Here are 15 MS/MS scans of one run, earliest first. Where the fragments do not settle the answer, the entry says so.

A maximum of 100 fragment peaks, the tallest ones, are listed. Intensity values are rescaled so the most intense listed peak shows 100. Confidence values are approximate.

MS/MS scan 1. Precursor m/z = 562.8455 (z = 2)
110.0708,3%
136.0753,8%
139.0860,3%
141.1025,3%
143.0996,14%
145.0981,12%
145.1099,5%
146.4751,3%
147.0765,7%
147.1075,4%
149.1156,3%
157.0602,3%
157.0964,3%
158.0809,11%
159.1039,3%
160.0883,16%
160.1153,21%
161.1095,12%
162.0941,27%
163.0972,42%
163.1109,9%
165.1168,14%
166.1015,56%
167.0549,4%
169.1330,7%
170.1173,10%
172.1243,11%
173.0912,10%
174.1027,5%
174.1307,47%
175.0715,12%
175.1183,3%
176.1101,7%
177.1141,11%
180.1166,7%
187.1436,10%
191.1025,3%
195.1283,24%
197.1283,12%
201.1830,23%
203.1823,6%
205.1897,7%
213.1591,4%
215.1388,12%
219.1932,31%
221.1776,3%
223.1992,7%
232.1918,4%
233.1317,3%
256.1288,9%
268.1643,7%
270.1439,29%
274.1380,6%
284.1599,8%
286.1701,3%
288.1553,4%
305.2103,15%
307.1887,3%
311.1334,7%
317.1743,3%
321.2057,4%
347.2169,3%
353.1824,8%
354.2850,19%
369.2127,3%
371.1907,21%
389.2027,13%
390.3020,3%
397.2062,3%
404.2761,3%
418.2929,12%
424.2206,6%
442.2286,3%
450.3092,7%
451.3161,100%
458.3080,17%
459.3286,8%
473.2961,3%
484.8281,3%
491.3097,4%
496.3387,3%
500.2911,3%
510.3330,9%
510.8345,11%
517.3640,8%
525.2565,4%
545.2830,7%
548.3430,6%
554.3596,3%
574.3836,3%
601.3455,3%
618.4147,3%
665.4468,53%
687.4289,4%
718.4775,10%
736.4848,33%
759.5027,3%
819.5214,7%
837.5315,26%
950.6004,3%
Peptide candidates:
  SSLTATIK[iTRAQ8plex] | firm
Theoretical neutral mass: 1123.6755 Da
Annotation:
  147.0765 a2
  157.0602 b2-H2O
  175.0715 b2
  256.1288 TAT-H2O internal
  270.1439 b3-H2O
  274.1380 TAT internal
  288.1553 b3
  305.2103 intact tag
  371.1907 b4-H2O
  389.2027 b4
  442.2286 b5-H2O
  451.3161 y1
  665.4468 y3
  718.4775 y4-H2O
  736.4848 y4
  819.5214 y5-H2O
  837.5315 y5

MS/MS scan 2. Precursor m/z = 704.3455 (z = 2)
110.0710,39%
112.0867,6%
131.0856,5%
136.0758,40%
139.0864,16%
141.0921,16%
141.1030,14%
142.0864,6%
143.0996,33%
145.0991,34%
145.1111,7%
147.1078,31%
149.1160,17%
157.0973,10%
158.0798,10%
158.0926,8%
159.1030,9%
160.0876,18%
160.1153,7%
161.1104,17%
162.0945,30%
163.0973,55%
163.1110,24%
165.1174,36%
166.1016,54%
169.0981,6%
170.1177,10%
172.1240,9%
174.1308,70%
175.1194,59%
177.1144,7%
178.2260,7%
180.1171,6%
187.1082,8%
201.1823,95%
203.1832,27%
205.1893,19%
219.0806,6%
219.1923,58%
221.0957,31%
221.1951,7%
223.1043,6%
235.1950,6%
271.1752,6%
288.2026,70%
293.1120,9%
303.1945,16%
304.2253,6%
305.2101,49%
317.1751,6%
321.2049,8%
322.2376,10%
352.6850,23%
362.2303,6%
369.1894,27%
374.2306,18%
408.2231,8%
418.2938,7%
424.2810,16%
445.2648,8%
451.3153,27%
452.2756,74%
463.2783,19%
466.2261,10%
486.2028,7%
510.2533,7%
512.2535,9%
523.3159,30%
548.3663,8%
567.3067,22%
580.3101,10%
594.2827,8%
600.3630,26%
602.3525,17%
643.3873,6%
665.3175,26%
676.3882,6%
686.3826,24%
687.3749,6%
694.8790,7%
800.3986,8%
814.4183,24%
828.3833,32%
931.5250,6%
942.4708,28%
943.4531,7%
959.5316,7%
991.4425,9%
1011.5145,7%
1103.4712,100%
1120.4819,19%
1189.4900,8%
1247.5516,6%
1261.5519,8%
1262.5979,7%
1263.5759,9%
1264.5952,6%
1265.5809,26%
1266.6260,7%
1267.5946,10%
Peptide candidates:
  [+304.2054]-C[+58.0055]QAYYELR | good
Annotation:
  112.0867 imm(R-NH3)
  136.0758 imm(Y)
  158.0926 y1-NH3
  175.1194 y1
  271.1752 y2-NH3
  288.2026 y2
  305.2101 intact tag
  466.2261 b1
  580.3101 y4
  594.2827 b2
  665.3175 b3
  814.4183 y6
  828.3833 b4
  942.4708 y7
  991.4425 b5
  1103.4712 b6-NH3
  1120.4819 b6

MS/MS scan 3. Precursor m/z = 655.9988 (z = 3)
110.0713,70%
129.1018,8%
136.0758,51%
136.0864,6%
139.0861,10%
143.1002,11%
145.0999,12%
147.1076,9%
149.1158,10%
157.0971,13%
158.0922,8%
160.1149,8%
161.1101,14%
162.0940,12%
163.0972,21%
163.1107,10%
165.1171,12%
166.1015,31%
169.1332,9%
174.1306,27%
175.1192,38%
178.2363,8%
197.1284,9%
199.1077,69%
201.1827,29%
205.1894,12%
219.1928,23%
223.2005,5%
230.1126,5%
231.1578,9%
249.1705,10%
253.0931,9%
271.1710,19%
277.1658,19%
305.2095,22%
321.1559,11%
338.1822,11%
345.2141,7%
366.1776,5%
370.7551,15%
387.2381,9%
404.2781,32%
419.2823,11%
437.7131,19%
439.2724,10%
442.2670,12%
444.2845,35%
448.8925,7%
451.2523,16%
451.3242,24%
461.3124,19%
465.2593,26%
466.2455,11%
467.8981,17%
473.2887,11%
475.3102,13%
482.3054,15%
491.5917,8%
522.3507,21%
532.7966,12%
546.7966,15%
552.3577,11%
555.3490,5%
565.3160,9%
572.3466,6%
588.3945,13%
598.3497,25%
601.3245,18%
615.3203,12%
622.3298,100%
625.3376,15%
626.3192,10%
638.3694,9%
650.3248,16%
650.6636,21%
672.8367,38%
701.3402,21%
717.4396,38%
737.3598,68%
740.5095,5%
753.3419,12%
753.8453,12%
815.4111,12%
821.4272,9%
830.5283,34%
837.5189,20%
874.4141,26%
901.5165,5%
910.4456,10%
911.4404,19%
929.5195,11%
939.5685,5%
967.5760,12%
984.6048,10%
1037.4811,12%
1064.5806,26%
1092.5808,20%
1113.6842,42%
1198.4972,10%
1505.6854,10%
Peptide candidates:
  [+304.2054]-RPPLC[+58.0055]YHN[+0.9840]GVQYR | good
Organism: Bos taurus
Annotation:
  110.0713 imm(H)
  136.0758 imm(Y)
  158.0922 y1-NH3
  175.1192 y1
  231.1578 b1²⁺
  271.1710 b2-NH3²⁺
  321.1559 y2-NH3
  338.1822 y2
  437.7131 y7²⁺
  461.3124 b1
  465.2593 b5²⁺
  466.2455 y3
  546.7966 b6²⁺
  565.3160 y4
  615.3203 b7²⁺
  622.3298 y5
  650.3248 p-NH3³⁺
  650.6636 p-NH3³⁺ M+1
  672.8367 b8²⁺
  701.3402 b9²⁺
  737.3598 y6
  753.3419 y12²⁺
  753.8453 y12²⁺ M+1
  874.4141 y7
  901.5165 a5
  929.5195 b5
  1037.4811 y8
  1064.5806 a6
  1092.5808 b6
  1198.4972 y9
  1505.6854 y12

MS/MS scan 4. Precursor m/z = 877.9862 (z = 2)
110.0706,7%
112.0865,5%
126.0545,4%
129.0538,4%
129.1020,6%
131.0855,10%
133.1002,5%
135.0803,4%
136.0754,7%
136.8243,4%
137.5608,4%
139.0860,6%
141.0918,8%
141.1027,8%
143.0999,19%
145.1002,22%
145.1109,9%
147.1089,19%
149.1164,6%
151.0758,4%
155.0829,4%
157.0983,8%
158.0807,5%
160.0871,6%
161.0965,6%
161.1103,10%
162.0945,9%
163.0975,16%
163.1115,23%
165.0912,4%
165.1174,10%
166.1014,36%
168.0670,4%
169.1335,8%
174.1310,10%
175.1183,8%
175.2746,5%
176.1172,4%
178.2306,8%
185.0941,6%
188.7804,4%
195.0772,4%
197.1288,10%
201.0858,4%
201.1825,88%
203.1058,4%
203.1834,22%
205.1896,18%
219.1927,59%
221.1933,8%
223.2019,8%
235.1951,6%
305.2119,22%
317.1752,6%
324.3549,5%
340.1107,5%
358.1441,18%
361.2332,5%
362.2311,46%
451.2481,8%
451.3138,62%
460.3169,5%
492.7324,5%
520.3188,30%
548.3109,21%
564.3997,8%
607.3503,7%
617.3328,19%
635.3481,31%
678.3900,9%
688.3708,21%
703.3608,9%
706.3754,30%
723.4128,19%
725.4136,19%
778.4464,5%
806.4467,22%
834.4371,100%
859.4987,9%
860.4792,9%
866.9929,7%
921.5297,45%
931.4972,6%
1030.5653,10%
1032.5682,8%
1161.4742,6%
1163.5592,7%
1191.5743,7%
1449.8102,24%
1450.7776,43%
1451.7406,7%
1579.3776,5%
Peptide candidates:
  [+304.2054]-GWSAQPVC[+58.0055]IK[+304.2054] | good
Annotation:
  305.2119 intact tag
  358.1441 PVC[+58.0055] internal
  362.2311 b1
  451.3138 y1
  520.3188 a2
  548.3109 b2
  564.3997 y2
  607.3503 a3
  617.3328 b3-H2O
  635.3481 b3
  688.3708 b4-H2O
  706.3754 b4
  725.4136 y3
  806.4467 a5
  834.4371 b5
  921.5297 y5
  931.4972 b6
  1030.5653 b7
  1032.5682 y6-NH3
  1191.5743 b8

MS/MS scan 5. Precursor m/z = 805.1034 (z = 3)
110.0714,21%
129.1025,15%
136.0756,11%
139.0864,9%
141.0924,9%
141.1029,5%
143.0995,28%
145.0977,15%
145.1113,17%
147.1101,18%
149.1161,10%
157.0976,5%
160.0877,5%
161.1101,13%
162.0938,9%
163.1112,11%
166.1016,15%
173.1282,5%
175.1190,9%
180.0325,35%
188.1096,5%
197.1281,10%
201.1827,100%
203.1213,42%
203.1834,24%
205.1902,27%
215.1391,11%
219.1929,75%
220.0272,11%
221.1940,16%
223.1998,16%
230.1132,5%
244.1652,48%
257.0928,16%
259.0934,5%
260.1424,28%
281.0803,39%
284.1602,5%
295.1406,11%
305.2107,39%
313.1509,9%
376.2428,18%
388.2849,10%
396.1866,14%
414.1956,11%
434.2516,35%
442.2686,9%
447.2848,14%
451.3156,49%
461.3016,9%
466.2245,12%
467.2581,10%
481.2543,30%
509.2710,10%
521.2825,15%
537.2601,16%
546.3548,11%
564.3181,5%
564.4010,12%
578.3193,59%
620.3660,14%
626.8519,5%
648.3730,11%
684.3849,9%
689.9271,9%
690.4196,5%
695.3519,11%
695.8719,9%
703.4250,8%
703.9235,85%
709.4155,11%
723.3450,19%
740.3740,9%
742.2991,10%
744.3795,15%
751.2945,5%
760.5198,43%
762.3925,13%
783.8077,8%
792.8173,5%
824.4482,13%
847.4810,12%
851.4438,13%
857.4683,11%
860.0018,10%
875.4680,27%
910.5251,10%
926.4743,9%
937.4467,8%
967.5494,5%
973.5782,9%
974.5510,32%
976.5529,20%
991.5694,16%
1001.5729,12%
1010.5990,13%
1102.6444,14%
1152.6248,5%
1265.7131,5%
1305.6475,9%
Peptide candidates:
  [+304.2054]-ESGPSLVK[+304.2054]PSQTLSLTC[+58.0055] | good
Annotation:
  180.0325 y1
  281.0803 y2
  295.1406 PSQ-H2O internal
  305.2107 intact tag
  313.1509 PSQ internal
  414.1956 PSQT internal
  434.2516 b1
  521.2825 b2
  578.3193 b3
  703.9235 b8²⁺
  744.3795 b5-H2O
  762.3925 b5
  847.4810 a6
  857.4683 b6-H2O
  860.0018 b11²⁺
  875.4680 b6
  910.5251 b12²⁺
  974.5510 b7
  1001.5729 b14-H2O²⁺
  1010.5990 b14²⁺

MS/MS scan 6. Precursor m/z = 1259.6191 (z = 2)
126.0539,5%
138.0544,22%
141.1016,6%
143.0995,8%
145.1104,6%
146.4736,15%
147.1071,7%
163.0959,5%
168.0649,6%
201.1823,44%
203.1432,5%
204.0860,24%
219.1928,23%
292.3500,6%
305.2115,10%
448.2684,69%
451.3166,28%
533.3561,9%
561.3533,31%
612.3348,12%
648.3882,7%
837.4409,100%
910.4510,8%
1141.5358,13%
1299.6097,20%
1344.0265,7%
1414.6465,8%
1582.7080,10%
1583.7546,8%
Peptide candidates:
  [+304.2054]-E[+14.0157]LSC[+58.0055]TSSGWSPAVPQC[+58.0055]K[+304.2054] | tentative
Annotation:
  305.2115 intact tag
  448.2684 b1
  451.3166 y1
  533.3561 a2
  561.3533 b2
  612.3348 y2
  648.3882 b3
  837.4409 y4
  910.4510 b5
  1141.5358 b8
  1414.6465 b10
  1582.7080 b12

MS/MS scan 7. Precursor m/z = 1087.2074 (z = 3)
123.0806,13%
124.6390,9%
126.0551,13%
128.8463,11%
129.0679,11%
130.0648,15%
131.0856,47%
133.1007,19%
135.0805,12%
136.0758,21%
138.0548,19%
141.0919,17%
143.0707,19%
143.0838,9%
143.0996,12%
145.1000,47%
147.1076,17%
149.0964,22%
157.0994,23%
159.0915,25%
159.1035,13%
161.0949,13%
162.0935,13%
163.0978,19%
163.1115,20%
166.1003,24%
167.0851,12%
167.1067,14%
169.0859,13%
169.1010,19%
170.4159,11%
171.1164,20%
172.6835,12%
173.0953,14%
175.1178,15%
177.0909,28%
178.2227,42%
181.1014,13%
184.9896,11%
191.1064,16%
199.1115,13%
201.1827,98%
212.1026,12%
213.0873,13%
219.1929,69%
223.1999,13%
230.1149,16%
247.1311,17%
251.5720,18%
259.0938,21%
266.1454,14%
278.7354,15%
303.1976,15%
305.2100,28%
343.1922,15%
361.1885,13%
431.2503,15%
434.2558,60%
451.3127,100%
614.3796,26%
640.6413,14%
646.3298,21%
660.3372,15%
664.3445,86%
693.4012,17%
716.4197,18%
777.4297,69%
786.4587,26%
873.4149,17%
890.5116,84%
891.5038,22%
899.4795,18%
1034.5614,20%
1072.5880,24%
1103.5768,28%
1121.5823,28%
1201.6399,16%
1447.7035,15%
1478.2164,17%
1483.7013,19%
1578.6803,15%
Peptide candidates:
  [iTRAQ8plex]-ETEILSGSWTEQTYQEGTQATYK[iTRAQ8plex] selected as M+1 | fair
  [iTRAQ8plex]-ETEILSGSWTEQ[Deamidated]TYQEGTQATYK[iTRAQ8plex] | speculative
  [iTRAQ8plex]-ETEILSGSWTEQTYQ[Deamidated]EGTQATYK[iTRAQ8plex] | speculative
Organism: Bos taurus
Annotation, assuming the first:
  136.0758 imm(Y)
  159.0915 imm(W)
  305.2100 intact tag
  434.2558 b1
  451.3127 y1
  614.3796 y2
  646.3298 b3-H2O
  664.3445 b3
  777.4297 b4
  786.4587 y4
  890.5116 b5
  1034.5614 b7
  1072.5880 y7
  1103.5768 b8-H2O
  1121.5823 b8
  1201.6399 y8

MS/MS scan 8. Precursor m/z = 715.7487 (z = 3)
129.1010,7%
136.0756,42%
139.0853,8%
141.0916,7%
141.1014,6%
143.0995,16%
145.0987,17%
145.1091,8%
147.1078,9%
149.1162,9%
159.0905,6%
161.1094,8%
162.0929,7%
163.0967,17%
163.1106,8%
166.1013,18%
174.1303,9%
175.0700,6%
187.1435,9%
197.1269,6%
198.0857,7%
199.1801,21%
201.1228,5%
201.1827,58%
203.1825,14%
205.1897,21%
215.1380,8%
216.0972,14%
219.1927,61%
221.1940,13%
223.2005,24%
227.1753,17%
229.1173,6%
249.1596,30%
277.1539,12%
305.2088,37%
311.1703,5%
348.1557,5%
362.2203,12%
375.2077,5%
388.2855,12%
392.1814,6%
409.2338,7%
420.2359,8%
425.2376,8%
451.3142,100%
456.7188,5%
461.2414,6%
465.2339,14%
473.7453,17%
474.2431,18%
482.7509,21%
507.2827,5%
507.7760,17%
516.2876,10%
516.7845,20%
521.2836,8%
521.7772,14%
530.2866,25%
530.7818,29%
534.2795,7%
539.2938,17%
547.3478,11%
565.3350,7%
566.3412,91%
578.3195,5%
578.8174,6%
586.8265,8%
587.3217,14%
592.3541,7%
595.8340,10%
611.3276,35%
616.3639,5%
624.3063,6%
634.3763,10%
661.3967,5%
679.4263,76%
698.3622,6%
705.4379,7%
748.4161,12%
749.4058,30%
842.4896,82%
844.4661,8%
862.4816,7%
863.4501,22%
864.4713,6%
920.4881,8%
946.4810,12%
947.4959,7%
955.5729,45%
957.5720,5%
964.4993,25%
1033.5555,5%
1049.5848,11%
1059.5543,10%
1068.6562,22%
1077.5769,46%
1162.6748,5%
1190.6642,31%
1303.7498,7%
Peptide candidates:
  DSNK[iTRAQ8plex]NTLIIYLDK[iTRAQ8plex] | firm
Theoretical neutral mass: 2144.2302 Da
Organism: Bos taurus
Annotation:
  136.0756 imm(Y)
  175.0700 a2
  187.1435 TL-CO internal
  197.1269 TL-H2O internal
  198.0857 NT-H2O internal
  199.1801 LI-CO internal
  201.1228 LD-CO internal
  215.1380 TL internal
  216.0972 NT internal
  227.1753 LI internal
  229.1173 LD internal
  249.1596 IY-CO internal
  277.1539 IY internal
  305.2088 intact tag
  375.2077 b4²⁺
  392.1814 YLD internal
  451.3142 y1
  473.7453 b6-H2O²⁺
  474.2431 b6-NH3²⁺
  482.7509 b6²⁺
  530.2866 b7-H2O²⁺
  530.7818 b7-NH3²⁺
  539.2938 b7²⁺
  547.3478 NK[iTRAQ8plex] internal
  566.3412 y2
  586.8265 b8-H2O²⁺
  587.3217 b8-NH3²⁺
  595.8340 b8²⁺
  634.3763 SNK[iTRAQ8plex] internal
  679.4263 y3
  749.4058 b4
  842.4896 y4
  863.4501 b5
  946.4810 b6-H2O
  955.5729 y5
  964.4993 b6
  1049.5848 a7
  1068.6562 y6
  1077.5769 b7
  1162.6748 a8
  1190.6642 b8
  1303.7498 b9

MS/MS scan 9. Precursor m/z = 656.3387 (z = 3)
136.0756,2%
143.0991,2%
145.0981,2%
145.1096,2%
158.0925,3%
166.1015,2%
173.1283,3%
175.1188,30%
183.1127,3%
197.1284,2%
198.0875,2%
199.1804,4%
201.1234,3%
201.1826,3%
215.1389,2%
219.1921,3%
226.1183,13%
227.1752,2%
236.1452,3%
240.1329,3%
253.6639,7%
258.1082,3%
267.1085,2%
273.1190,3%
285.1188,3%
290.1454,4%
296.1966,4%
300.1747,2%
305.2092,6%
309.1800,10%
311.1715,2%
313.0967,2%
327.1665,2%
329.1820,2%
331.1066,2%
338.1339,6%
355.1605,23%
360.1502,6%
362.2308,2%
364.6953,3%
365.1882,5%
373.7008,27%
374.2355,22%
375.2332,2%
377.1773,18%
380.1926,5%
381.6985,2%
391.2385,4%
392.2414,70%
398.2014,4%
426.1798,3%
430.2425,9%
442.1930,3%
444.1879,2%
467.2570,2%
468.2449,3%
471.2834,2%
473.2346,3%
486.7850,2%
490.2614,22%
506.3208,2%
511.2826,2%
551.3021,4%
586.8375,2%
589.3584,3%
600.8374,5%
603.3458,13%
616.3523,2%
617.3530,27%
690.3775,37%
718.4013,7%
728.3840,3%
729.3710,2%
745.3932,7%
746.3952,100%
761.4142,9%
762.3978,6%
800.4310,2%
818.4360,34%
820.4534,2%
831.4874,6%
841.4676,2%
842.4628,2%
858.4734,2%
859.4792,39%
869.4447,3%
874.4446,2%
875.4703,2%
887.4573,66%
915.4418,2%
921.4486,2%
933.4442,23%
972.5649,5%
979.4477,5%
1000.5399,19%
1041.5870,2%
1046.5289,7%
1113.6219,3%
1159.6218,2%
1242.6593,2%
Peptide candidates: unassigned

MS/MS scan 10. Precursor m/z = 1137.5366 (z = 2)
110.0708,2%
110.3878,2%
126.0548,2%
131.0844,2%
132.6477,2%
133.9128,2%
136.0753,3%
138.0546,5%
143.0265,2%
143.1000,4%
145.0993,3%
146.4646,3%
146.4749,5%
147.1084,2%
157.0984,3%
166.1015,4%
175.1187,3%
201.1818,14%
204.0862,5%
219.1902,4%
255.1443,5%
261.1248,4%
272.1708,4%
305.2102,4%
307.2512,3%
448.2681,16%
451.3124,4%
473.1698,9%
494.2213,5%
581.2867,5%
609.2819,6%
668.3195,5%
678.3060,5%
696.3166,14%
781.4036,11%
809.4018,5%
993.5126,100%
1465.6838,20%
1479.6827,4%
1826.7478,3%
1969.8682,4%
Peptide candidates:
  [+304.2054]-E[+14.0157]C[+58.0055]SIPEMDPYLNAYPR | tentative
Annotation:
  136.0753 imm(Y)
  175.1187 y1
  255.1443 y2-NH3
  261.1248 PY internal
  272.1708 y2
  305.2102 intact tag
  448.2681 b1
  473.1698 PEMD internal
  581.2867 a2
  609.2819 b2
  668.3195 a3
  678.3060 b3-H2O
  696.3166 b3
  781.4036 a4
  809.4018 b4
  993.5126 y8
  1465.6838 y12

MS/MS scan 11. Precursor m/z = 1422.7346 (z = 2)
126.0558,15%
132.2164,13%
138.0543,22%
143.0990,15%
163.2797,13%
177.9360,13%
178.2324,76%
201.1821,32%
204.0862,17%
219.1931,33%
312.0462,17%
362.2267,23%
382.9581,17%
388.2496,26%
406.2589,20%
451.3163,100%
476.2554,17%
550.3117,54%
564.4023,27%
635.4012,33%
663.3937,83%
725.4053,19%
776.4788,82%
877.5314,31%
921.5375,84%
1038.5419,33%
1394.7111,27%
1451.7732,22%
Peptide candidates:
  [+304.2054]-TSGLITC[+58.0055]LQN[+0.9840]GWSAQPVC[+58.0055]IK[+304.2054] | good
Organism: Bos taurus
Annotation:
  406.2589 b1
  451.3163 y1
  550.3117 b3
  564.4023 y2
  635.4012 a4
  663.3937 b4
  776.4788 b5
  877.5314 b6
  921.5375 y5
  1038.5419 b7
  1394.7111 b10

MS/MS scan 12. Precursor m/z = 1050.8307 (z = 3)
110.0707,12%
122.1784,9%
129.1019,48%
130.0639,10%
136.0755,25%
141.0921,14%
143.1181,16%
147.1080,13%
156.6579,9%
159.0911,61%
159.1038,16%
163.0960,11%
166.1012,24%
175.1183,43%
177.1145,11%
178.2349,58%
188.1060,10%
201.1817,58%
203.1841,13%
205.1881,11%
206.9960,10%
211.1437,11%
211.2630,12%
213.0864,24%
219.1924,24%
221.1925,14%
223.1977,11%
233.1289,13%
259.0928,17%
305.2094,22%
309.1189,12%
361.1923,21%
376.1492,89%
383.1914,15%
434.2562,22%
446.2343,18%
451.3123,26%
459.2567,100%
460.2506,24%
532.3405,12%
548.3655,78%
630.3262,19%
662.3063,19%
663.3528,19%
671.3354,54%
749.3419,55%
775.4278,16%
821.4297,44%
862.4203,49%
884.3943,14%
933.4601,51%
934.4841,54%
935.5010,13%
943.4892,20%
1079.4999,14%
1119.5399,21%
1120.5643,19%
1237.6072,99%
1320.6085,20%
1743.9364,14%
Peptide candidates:
  [iTRAQ8plex]-TQEGTLTSDPYDFANSWALSSEE[Methyl]QR | speculative
Annotation:
  136.0755 imm(Y)
  159.0911 imm(W)
  175.1183 y1
  305.2094 intact tag
  376.1492 DPY internal
  446.2343 y3
  662.3063 y5
  663.3528 b3
  749.3419 y6
  821.4297 b5
  862.4203 y7
  933.4601 y8
  1119.5399 y9
  1237.6072 b9
  1320.6085 y11

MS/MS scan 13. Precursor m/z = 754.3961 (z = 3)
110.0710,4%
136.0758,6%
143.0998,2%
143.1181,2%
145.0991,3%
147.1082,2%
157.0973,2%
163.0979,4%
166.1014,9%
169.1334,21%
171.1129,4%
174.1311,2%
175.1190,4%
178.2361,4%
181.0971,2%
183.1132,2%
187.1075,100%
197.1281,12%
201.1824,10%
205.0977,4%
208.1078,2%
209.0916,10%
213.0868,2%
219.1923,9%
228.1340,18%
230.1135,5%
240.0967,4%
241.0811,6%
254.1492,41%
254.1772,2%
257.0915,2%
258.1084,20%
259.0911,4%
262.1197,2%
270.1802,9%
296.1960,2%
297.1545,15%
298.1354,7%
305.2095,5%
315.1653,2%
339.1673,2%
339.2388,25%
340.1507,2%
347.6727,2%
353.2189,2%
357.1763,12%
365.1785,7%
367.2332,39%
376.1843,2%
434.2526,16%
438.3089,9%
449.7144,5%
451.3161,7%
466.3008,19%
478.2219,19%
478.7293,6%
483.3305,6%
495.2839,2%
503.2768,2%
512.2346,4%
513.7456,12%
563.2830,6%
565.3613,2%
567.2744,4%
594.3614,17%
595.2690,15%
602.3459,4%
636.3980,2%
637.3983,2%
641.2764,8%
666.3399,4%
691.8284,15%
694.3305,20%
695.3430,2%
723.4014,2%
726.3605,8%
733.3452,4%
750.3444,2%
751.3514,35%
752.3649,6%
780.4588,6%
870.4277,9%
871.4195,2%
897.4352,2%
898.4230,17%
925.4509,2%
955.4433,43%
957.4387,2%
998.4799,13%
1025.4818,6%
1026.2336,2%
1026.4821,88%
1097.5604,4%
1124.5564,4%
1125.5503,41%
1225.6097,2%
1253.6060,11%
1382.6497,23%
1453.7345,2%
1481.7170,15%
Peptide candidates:
  [+304.2054]-EC[+58.0055]VGFGAVQEVPVGLVQPA | good
Annotation:
  143.1181 AV-CO internal
  157.0973 VG internal
  169.1334 VP-CO internal
  171.1129 AV internal
  187.1075 y2
  197.1281 VP internal
  205.0977 GF internal
  228.1340 VQ internal
  230.1135 QE-CO internal
  240.0967 QE-H2O internal
  254.1492 PVG internal
  258.1084 QE internal
  262.1197 GFG internal
  270.1802 VGL internal
  296.1960 VPV internal
  297.1545 y3-H2O
  298.1354 y3-NH3
  305.2095 intact tag
  315.1653 y3
  339.1673 VQE-H2O internal
  353.2189 VPVG internal
  357.1763 VQE internal
  367.2332 PVGL internal
  434.2526 b1
  466.3008 PVGLV internal
  567.2744 a2
  594.3614 PVGLVQ internal
  595.2690 b2
  666.3399 a3
  694.3305 b3
  733.3452 b4-H2O
  751.3514 b4
  780.4588 y8
  870.4277 a5
  898.4230 b5
  955.4433 b6
  998.4799 a7
  1026.4821 b7
  1097.5604 a8
  1125.5503 b8
  1225.6097 a9
  1253.6060 b9
  1382.6497 b10
  1481.7170 b11

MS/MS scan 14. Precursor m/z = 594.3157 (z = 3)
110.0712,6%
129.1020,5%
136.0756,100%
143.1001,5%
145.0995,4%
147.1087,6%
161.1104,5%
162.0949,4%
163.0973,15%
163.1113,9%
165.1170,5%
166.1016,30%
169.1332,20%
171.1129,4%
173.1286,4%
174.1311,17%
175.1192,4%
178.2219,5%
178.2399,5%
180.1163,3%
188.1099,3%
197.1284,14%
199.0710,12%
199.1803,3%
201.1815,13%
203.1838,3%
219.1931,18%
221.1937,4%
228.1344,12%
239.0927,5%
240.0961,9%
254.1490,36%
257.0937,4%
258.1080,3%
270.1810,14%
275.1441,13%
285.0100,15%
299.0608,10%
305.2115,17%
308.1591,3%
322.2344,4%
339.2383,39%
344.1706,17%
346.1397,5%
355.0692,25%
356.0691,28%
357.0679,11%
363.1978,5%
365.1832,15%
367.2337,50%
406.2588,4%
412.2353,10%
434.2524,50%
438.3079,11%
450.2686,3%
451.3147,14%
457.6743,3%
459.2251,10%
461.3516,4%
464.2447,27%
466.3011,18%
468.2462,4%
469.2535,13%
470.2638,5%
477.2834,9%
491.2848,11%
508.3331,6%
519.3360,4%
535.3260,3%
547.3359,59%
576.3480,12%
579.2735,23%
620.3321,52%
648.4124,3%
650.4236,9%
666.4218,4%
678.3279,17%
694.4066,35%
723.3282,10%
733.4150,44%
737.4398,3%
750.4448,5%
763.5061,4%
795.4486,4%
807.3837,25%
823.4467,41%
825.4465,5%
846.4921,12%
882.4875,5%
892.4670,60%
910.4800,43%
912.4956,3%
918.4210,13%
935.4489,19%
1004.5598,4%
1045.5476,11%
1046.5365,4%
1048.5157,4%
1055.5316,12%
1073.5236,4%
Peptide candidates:
  [iTRAQ8plex]-WELLQQ[Deamidated]VDTSTR | firm
Theoretical neutral mass: 1779.9310 Da
Organism: Homo sapiens
Annotation:
  175.1192 y1
  305.2115 intact tag
  363.1978 y3
  459.2251 y8-H2O²⁺
  464.2447 y4
  491.2848 b1
  579.2735 y5
  620.3321 b2
  733.4150 b3
  807.3837 y7
  846.4921 b4
  918.4210 y8-NH3
  935.4489 y8
  1048.5157 y9

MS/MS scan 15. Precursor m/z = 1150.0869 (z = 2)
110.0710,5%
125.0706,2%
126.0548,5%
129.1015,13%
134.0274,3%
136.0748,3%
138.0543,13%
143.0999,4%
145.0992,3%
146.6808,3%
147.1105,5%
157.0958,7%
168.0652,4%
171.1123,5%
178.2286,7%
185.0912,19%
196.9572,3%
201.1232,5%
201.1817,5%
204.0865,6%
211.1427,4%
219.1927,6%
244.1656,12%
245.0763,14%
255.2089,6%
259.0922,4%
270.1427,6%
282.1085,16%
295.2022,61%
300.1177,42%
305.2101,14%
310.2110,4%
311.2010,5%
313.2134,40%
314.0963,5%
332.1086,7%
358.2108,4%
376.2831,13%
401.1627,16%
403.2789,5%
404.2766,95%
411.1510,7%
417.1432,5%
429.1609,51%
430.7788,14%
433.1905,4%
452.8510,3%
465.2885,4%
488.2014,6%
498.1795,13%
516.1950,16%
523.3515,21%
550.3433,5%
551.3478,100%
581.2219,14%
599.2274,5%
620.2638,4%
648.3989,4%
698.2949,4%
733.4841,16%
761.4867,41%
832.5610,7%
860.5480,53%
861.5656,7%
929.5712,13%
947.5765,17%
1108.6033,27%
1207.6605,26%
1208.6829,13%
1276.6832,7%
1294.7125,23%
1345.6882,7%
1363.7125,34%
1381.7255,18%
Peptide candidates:
  [+304.2054]-VFPLVSC[+58.0055]VSSPSDESTVAL | good
Annotation:
  157.0958 SP-CO internal
  171.1123 VA internal
  185.0912 SP internal
  201.1232 TV internal
  211.1427 PL internal
  245.0763 DE internal
  282.1085 PSD-H2O internal
  300.1177 PSD internal
  305.2101 intact tag
  310.2110 PLV internal
  314.0963 SDE-H2O internal
  332.1086 SDE internal
  358.2108 FPL internal
  376.2831 a1
  404.2766 b1
  429.1609 PSDE internal
  523.3515 a2
  551.3478 b2
  648.3989 b3
  733.4841 a4
  761.4867 b4
  832.5610 a5
  860.5480 b5
  929.5712 b6-H2O
  947.5765 b6
  1108.6033 b7
  1207.6605 b8
  1276.6832 b9-H2O
  1294.7125 b9
  1363.7125 b10-H2O
  1381.7255 b10

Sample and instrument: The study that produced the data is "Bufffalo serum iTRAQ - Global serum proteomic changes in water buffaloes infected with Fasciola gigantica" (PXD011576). Sample origin: Bos taurus. Sample details: material: serum; extract: abundant protein depletion (ProteoMiner), tryptic peptides. Peptides were produced with trypsin as the protease. Note that the data were acquired on LTQ Orbitrap with HCD fragmentation.